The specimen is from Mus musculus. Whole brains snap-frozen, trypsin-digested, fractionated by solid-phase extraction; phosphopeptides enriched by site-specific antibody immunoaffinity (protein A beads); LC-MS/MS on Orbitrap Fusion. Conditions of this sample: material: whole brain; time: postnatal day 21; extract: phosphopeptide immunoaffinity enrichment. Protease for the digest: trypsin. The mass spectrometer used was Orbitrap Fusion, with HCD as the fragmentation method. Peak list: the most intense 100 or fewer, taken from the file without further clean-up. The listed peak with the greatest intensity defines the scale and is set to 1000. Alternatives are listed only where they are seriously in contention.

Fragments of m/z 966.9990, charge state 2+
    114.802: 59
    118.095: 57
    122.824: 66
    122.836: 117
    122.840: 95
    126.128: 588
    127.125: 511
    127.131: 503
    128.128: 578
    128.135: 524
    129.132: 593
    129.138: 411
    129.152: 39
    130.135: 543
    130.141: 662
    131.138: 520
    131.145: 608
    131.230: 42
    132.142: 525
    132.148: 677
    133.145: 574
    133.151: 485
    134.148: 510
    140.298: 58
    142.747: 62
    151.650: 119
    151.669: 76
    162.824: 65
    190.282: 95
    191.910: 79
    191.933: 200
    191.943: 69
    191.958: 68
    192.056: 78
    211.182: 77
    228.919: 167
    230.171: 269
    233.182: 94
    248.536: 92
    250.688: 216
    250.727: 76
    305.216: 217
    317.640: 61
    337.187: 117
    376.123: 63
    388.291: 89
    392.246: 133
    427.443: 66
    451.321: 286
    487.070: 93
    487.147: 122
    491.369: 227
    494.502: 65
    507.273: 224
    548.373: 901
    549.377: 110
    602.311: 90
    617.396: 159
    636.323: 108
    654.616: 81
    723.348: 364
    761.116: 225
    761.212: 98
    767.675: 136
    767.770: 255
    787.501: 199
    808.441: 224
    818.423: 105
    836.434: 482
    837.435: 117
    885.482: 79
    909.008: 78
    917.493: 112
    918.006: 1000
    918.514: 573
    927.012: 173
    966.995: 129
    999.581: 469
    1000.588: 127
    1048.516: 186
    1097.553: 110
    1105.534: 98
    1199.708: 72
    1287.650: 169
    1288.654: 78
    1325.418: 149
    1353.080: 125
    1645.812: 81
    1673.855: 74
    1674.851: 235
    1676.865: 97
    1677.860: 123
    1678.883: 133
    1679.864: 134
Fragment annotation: 918.006 prec-H3PO4++, 548.373 y2, 132.148 reporter, 130.141 reporter, 131.145 reporter, 129.132 reporter, 126.128 reporter, 128.128 reporter, 133.145 reporter, 918.514 prec-H3PO4++ 13C, 130.135 reporter, 132.142 reporter, 128.135 reporter, 131.138 reporter, 127.125 reporter, 134.148 reporter, 127.131 reporter, 133.151 reporter, 836.434 b5, 999.581 y7-H3PO4, 129.138 reporter, 723.348 b4, 451.321 y1, 808.441 a5, 507.273 b2, 305.216 cleaved tag, 787.501 y5-H3PO4, 1048.516 b7, 1287.650 b10-H3PO4, 617.396 y3-H3PO4, 392.246 b1, 966.995 prec++, 1000.588 y7-H3PO4 13C, 837.435 b5 13C, 549.377 y2 13C, 1097.553 y7, 636.323 b3, 818.423 b5-H2O, 1105.534 b8, 885.482 y5, 1288.654 b10-H3PO4 13C
Putative IDs:
1. [+304.2071]-SDESLPDGLS[+79.9663]PK[+304.2071] (confidence 99%)
Chemical formula: C68[13C]14H136N15[15N]4O31P
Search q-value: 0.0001
Protein: RING finger protein 214 (Rnf214, Q8BFU3)
Position in protein: 27-38
Observed mass: 1931.983 Da